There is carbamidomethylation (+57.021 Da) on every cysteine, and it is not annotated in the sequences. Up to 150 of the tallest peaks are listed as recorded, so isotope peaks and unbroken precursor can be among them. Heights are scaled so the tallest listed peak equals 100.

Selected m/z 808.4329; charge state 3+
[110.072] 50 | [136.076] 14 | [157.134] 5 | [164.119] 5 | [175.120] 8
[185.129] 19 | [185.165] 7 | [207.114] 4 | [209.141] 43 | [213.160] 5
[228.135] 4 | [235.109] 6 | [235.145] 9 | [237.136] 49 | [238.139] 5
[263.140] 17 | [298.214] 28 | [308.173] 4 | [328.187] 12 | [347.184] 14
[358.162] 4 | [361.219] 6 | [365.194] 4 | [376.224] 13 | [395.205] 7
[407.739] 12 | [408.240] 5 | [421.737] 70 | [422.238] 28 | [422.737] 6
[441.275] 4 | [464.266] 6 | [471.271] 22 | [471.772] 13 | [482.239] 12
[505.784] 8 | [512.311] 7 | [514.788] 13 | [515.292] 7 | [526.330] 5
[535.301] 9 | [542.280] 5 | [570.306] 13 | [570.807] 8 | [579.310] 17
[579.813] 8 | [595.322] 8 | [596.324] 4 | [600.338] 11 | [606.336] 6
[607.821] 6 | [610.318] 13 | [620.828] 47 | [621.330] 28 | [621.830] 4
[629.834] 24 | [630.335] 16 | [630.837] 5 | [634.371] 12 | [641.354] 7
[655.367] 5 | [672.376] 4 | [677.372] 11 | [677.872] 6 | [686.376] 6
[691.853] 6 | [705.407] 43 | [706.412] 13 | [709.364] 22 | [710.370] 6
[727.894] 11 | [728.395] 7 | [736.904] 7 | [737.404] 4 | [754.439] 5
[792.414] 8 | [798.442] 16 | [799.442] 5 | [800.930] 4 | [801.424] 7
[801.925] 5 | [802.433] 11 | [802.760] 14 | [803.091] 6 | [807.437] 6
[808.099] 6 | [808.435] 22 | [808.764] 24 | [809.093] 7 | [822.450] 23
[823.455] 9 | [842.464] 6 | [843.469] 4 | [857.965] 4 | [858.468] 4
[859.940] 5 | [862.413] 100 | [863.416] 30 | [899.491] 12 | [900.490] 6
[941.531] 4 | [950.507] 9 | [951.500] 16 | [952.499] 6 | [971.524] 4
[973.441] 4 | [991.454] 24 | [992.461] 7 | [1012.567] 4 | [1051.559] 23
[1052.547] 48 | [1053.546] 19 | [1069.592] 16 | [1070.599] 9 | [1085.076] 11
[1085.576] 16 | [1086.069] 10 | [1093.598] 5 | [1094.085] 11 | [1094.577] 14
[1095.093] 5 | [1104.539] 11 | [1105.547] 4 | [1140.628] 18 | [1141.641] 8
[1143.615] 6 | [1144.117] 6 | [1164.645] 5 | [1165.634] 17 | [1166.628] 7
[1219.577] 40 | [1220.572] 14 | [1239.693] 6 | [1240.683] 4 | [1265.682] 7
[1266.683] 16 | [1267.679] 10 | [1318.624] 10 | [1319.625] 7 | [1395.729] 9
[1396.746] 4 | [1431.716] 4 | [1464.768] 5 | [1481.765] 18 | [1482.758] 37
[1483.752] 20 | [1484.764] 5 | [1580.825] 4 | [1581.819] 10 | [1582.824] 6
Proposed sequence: HVQVAVAHVSETITQ[+0.9840]LNLSGYR
Chance of being right: 0.99
PTMs: deamidation on Q15 | Formula: C106H171N31O34 | Monoisotopic mass: 2422.2605 Da | Bonds covered: 20 of 21 | Source protein: S-phase kinase-associated protein 2 (SKP2, Q13309) | Species: Homo sapiens | Measured neutral mass: 2422.277 Da
Labelled peaks:
- 421.737: b8²⁺
- 110.072: Imm-H
- 237.136: b2
- 1052.547: y9
- 620.828: b12-H2O²⁺
- 705.407: b7
- 209.141: a2
- 1482.758: y13
- 422.238: b8²⁺ isotope
- 621.330: b12-H2O²⁺ isotope
- 808.764: parent³⁺ isotope
- 629.834: b12²⁺
- 822.450: y7
- 709.364: y6
- 471.271: b9²⁺
- 808.435: parent³⁺
- 1483.752: y13 isotope
- 1053.546: y9 isotope
- 579.310: b11²⁺
- 1165.634: y10
- 630.335: b12²⁺ isotope
- 1085.576: y20-NH3²⁺
- 951.500: y8
- 1266.683: y11
- 1094.577: y20²⁺ isotope
- 136.076: Imm-Y
- 347.184: b3-H2O
- 802.760: parent-H2O³⁺ isotope
- 514.788: b10²⁺
- 471.772: b9²⁺ isotope
- 706.412: b7 isotope
- 570.306: b11-H2O²⁺
- 482.239: y4
- 634.371: b6
- 677.372: b13-H2O²⁺
- 1094.085: y20²⁺
- 1085.076: y20-H2O²⁺
- 802.433: parent-H2O³⁺
- 727.894: b14-H2O²⁺
- 1581.819: y14
- 1267.679: y11 isotope
- 1086.069: y20-NH3²⁺ isotope
- 535.301: b5
- 1395.729: y12
- 823.455: y7 isotope
- 505.784: b10-H2O²⁺
- 175.120: y1
- 579.813: b11²⁺ isotope
- 595.322: y5
- 570.807: b11-H2O²⁺ isotope
- 792.414: b15-H2O²⁺
- 728.395: b14-H2O²⁺ isotope
- 1166.628: y10 isotope
- 809.093: parent³⁺ 2nd isotope
- 736.904: b14²⁺
- 395.205: y3
- 515.292: b10²⁺ isotope
- 801.424: b15²⁺
- 710.370: y6 isotope
- 842.464: b8
- 1144.117: y21²⁺ isotope
- 677.872: b13-H2O²⁺ isotope
- 1143.615: y21²⁺
- 422.737: b8²⁺ 2nd isotope
- 464.266: b4
- 803.091: parent-H2O³⁺ 2nd isotope
- 1582.824: y14 isotope
- 686.376: b13²⁺
- 952.499: y8 isotope
- 801.925: b15²⁺ isotope
- 859.940: y15²⁺
- 630.837: b12²⁺ 2nd isotope
- 1484.764: y13 2nd isotope
- 238.139: b2 isotope
- 858.468: b16²⁺ isotope
- 737.404: b14²⁺ isotope
- 941.531: b9
- 971.524: b18²⁺
- 365.194: b3
- 621.830: b12-H2O²⁺ 2nd isotope
- 228.135: int(VQ)
- 843.469: b8 isotope
- 857.965: b16²⁺
- 308.173: int(VAH)
- 596.324: y5 isotope

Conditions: The sample was obtained from Homo sapiens. Cleavage enzyme: trypsin. Dissociation method: HCD.